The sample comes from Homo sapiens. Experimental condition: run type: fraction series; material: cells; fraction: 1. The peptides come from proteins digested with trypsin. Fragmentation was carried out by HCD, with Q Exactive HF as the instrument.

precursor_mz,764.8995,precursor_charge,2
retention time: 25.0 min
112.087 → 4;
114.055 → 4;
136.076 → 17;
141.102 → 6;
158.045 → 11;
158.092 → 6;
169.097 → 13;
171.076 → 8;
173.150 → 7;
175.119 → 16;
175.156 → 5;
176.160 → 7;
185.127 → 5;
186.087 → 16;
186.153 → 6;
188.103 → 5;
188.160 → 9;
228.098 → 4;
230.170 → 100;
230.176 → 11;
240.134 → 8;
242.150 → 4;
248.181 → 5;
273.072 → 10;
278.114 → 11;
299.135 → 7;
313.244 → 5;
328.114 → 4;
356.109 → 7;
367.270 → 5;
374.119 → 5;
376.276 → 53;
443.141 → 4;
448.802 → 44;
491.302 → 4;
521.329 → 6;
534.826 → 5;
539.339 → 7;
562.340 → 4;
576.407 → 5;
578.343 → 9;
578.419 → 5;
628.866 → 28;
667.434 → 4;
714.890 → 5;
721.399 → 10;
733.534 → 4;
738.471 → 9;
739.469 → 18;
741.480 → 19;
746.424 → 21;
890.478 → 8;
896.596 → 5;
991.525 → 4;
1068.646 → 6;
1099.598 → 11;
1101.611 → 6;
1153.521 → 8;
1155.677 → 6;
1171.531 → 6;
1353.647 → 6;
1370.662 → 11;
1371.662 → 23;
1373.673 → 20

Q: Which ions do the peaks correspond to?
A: 376.276 (y1 +K(tmt)); 491.302 (y2 +D); 562.340 (y3 +A); 746.424 (y5 +PS); 890.478 (y7 +GS); 991.525 (y8 +T); 114.055 (b1 +(ac)-A); 171.076 (b2 +G); 299.135 (b3 +Q); 1153.521 (b13); 230.170 (whole tag)

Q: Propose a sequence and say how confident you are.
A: (ac)-AGQPAATGSPSADK(tmt)
Confidence: 0.90
Next best: none